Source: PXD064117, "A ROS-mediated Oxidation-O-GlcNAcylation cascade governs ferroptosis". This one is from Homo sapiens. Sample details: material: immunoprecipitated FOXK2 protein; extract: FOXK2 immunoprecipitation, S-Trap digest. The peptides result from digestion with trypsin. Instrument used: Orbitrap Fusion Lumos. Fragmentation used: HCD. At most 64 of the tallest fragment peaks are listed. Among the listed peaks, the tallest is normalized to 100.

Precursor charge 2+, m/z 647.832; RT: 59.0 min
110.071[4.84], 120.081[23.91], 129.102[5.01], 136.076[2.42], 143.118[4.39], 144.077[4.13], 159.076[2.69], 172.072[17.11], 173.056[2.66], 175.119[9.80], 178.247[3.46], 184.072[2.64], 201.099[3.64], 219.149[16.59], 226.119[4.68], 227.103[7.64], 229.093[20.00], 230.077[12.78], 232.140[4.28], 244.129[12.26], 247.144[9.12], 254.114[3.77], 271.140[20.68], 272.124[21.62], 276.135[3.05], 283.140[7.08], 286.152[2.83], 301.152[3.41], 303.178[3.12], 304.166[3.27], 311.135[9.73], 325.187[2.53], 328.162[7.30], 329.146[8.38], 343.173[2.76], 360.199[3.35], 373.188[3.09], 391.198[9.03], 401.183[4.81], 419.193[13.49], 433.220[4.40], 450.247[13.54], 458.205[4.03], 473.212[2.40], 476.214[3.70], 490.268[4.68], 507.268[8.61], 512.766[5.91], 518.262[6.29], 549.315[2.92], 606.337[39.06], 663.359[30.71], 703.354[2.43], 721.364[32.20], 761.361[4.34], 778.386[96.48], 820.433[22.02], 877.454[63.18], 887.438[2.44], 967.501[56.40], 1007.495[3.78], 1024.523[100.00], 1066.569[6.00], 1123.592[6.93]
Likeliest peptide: NGVFVD[Carbamidomethyl]GVFQR
Chance of being right: 0.80
Other contenders: [Carbamidomethyl]-NGVFVDGVFQR (prob. 0.05); other (prob. 0.15)
Protein: Forkhead box protein K2 (FOXK2, Q01167)
Location: 119-129
Taxon: Homo sapiens
Precursor neutral mass: 1293.649 Da
Peaks accounted for, assuming the first:
120.081 → imm F
144.077 → a2
172.072 → b2
175.119 → y1
219.149 → internal-VF-28
230.077 → internal-D[Carbamidomethyl]G
244.129 → internal-VD[Carbamidomethyl]-28
247.144 → internal-VF
254.114 → b3-17
271.140 → b3
272.124 → internal-VD[Carbamidomethyl]
276.135 → internal-FQ
286.152 → y2-17
303.178 → y2
304.166 → internal-GVF
329.146 → internal-VD[Carbamidomethyl]G
401.183 → b4-17
419.193 → internal-FVD[Carbamidomethyl]
433.220 → y3-17
450.247 → y3
476.214 → internal-FVD[Carbamidomethyl]G
512.766 → y8^2+
518.262 → internal-VFVD[Carbamidomethyl]
549.315 → y4
606.337 → y5
761.361 → y6-17
778.386 → y6
877.454 → y7
1007.495 → y8-17
1024.523 → y8
1123.592 → y9